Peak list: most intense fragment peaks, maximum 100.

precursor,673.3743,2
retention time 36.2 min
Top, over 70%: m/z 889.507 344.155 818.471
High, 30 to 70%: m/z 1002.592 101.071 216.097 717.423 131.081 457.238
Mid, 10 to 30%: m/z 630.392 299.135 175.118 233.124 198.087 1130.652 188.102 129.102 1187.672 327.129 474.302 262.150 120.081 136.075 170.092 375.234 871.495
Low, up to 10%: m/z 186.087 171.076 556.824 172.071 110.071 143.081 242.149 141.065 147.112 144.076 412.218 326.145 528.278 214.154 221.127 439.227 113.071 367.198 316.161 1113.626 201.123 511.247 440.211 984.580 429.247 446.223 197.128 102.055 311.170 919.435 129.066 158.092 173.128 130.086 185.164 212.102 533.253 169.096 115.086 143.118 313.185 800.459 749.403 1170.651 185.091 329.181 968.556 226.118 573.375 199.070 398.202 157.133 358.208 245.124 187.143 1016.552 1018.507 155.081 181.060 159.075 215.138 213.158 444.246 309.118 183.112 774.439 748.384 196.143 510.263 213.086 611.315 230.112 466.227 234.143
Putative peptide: [Carbamidomethyl]-TGQLATSGVVLSR (favoured)
Precursor neutral mass: 1344.734 Da
Peak labels:
175.118,y(1)
262.150,y(2)
375.234,y(3)
474.302,y(4)
573.375,y(5)
630.392,y(6)
717.423,y(7)
818.471,y(8)
889.507,y(9)
1002.592,y(10)
1130.652,y(11)
1187.672,y(12)
159.075,b(1)
216.097,b(2)
344.155,b(3)
457.238,b(4)
528.278,b(5)
158.092,y(1)-NH3
245.124,y(2)-NH3
358.208,y(3)-NH3
800.459,y(8)-H2O
871.495,y(9)-H2O
984.580,y(10)-H2O
1113.626,y(11)-NH3
556.824,y(11)-H2O 2+
1170.651,y(12)-NH3
198.087,b(2)-H2O
326.145,b(3)-H2O
327.129,b(3)-NH3
439.227,b(4)-H2O
440.211,b(4)-NH3
510.263,b(5)-H2O
511.247,b(5)-NH3
611.315,b(6)-H2O
131.081,a(1)
188.102,a(2)
316.161,a(3)
429.247,a(4)
173.128,int LS-CO
183.112,int LS-H2O
185.164,int VL-CO
186.087,int GQ
201.123,int LS
213.158,int VL
214.154,int QL-CO
242.149,int QL
313.185,int QLA
101.071,immonium Q

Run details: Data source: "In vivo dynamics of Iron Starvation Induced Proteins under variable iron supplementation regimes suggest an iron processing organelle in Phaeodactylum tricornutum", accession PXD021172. organism=Phaeodactylum tricornutum. Recorded for this sample: material: cells. Protein cleavage by trypsin. Spectra from Q Exactive Plus.